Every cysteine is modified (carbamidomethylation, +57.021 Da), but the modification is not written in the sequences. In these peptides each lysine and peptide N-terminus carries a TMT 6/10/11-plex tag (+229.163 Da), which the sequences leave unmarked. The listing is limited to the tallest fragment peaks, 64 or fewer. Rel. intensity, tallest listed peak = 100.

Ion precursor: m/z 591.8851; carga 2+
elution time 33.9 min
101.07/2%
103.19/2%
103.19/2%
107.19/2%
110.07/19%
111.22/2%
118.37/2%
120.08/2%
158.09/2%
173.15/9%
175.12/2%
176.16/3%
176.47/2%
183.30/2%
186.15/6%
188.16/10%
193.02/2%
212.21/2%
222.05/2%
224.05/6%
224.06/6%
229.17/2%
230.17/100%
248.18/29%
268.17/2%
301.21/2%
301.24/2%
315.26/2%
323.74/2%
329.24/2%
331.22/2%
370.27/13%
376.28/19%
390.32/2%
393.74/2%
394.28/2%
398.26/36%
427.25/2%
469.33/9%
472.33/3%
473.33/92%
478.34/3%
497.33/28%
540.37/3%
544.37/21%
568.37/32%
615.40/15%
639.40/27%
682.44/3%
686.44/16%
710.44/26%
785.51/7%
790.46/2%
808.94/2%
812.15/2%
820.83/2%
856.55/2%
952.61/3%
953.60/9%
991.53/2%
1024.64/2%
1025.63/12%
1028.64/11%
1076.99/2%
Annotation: y1 (376.28) | y2 (473.33) | y3 (544.37) | y4 (615.40) | y5 (686.44) | y6 (785.51) | y7 (856.55) | b2 (398.26) | b3 (497.33) | b4 (568.37) | b5 (639.40) | b6 (710.44) | a2 (370.27) | a3 (469.33) | a4 (540.37) | a6 (682.44) | intact tag (230.17)
Assignment: PAVAAAPK
P(correct): 0.99
Modified residues: only the fixed ones | Molecular formula: C49[13C]8H97N11[15N]2O13 | Monoisotopic mass: 1181.7538 Da | Cleavages seen: 7 of 7 | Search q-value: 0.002 | Protein: Alpha-crystallin B chain (Cryab, P23927) | Location: 167-174 | Organism: Mus musculus

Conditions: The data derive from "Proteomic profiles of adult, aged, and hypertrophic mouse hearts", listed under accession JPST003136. Sample: Mus musculus. Conditions of this sample: strain: C57BL/6J; material: heart left ventricle. The protease here was trypsin. The measurements used Q Exactive as the mass spectrometer and HCD for fragmentation.